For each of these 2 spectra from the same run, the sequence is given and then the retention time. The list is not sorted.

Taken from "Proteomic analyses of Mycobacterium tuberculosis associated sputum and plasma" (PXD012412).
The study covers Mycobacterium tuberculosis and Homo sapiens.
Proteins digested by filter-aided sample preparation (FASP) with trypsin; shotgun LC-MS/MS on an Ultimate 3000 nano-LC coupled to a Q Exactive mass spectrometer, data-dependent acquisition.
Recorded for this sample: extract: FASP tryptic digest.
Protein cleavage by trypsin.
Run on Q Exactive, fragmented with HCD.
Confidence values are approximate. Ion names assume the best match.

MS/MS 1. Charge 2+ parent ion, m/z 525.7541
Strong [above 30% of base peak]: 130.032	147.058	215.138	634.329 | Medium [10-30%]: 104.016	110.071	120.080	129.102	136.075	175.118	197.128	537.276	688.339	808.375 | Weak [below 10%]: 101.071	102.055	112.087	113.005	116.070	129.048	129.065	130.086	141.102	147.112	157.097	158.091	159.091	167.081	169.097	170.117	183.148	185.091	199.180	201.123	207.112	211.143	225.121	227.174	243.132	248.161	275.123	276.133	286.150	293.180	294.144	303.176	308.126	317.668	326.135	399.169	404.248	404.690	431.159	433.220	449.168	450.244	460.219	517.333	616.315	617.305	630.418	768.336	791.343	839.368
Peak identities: y1 +R 175.118, y2 +Q 303.176, y3 +F 450.244, y4 +S 537.276, y5 +P 634.329, y5++ 317.668, y1-NH3 158.091, y2-NH3 286.150, y3-NH3 433.220, y5-H2O 616.315, y5-NH3 617.305, b4-H2O 399.169, int PSFQ 460.219, imm Q 101.071, imm E 102.055, imm R-NH3 112.087, imm F 120.080
Best hit: AEICPSFQR (99%)
RT: 46.5 min

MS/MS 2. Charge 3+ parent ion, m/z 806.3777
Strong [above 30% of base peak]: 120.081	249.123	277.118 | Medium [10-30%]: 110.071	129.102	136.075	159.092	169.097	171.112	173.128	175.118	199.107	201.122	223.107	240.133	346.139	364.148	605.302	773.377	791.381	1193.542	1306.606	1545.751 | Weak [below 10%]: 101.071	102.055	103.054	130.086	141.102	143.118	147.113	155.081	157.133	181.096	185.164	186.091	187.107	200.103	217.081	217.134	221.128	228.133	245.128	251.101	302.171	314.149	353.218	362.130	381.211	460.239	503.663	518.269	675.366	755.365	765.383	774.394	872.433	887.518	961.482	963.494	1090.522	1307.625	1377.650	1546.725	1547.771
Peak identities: y1 +K 147.113, y3 +SF 381.211, y4 +H 518.269, y5 +S 605.302, y6 +W 791.381, y8 +GL 961.482, y9 +E 1090.522, y10 +C 1193.542, y11 +L 1306.606, y12 +A 1377.650, y14 +PA 1545.751, y14++ 773.377, y16++ +PT 872.433, b2 +FE 277.118, b3 +S 364.148, y1-H2O 129.102, y1-NH3 130.086, b3-H2O 346.139, a2 249.123, int PA-CO 141.102, int GL-CO 143.118, int PA 169.097, int GL 171.112, int PT-H2O 181.096, int PT 199.107, int ES 217.081, int FP-CO 217.134, int SY-CO 223.107, int PAA 240.133, int FP 245.128, int SY 251.101, int PAAL 353.218, imm E 102.055, imm H 110.071, imm F 120.081, imm Y 136.075, imm W 159.092
Best hit: FESYFPTPAALCEGLWSHSFK (99%)
RT: 120.3 min